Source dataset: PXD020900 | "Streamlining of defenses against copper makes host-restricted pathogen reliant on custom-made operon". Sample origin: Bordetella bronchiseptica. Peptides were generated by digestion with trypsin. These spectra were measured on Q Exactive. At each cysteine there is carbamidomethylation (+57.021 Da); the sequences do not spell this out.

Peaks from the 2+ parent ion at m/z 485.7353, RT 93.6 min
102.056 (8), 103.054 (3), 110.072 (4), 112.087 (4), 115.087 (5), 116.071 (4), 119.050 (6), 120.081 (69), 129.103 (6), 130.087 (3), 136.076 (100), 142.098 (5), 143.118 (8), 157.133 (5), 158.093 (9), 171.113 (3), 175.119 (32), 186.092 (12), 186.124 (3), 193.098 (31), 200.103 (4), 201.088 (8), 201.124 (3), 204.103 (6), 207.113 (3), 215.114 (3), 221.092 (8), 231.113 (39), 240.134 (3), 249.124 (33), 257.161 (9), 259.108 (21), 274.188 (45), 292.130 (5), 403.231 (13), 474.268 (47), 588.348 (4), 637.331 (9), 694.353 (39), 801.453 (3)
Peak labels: 175.119 -> y1, 274.188 -> y2, 403.231 -> y3, 474.268 -> y4, 637.331 -> y5, 694.353 -> y6, 158.093 -> y1-NH3, 257.161 -> y2-NH3, 259.108 -> b2-H2O, 102.056 -> a1, 249.124 -> a2, 193.098 -> GY-CO internal, 201.088 -> AE internal, 221.092 -> GY internal, 292.130 -> GYA internal, 112.087 -> Imm-R-NH3, 120.081 -> Imm-F, 136.076 -> Imm-Y
Ranking: {"EFGYAEVR": "99%"}
Modifications: none; Precursor mass error: +0.5 ppm; Cleavages seen: 6 of 7; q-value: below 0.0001; Observed mass: 969.456 Da